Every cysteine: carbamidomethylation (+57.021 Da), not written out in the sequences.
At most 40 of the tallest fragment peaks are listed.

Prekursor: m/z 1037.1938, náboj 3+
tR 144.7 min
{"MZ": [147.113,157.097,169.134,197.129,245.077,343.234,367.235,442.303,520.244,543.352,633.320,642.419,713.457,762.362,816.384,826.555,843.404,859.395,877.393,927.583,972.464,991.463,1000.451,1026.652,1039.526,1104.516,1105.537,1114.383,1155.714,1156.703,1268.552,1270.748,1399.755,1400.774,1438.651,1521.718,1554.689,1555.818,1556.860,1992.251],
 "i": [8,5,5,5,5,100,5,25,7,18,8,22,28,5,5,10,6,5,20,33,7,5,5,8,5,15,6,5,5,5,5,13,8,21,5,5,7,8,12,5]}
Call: LSDFGIEDINYMGVGVEDEVTLAVTVPVK
ID confidence: confident
Other possibilities: -
Modifications: none; Share of listed intensity explained: 78%; Backbone bonds with an ion: 18 of 28; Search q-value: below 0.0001; Taxon: Bdellovibrio bacteriovorus; Residues whose order the peaks leave open: L1-G5, I9-N10, Y11-V14, G15-V16, P27-V28
Interpreted peaks: 147.113: y1, 343.234: y3, 442.303: y4, 543.352: y5, 642.419: y6, 713.457: y7, 826.555: y8, 927.583: y9, 1026.652: y10, 1155.714: y11, 1270.748: y12, 1399.755: y13, 520.244: b5, 633.320: b6, 762.362: b7, 877.393: b8, 1104.516: b10, 1554.689: b14, 859.395: b8-H2O, 972.464: b9-H2O, 157.097: GV internal, 169.134: VP-CO internal, 197.129: VP internal, 245.077: ED internal

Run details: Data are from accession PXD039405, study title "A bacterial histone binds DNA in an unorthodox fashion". Sample conditions: organism: Bdellovibrio bacteriovorus; material: cells; extract: whole cell extract; method: Q Exactive, HCD, 120 min gradient. Digestion protease: trypsin. The technique used to fragment the peptides was HCD.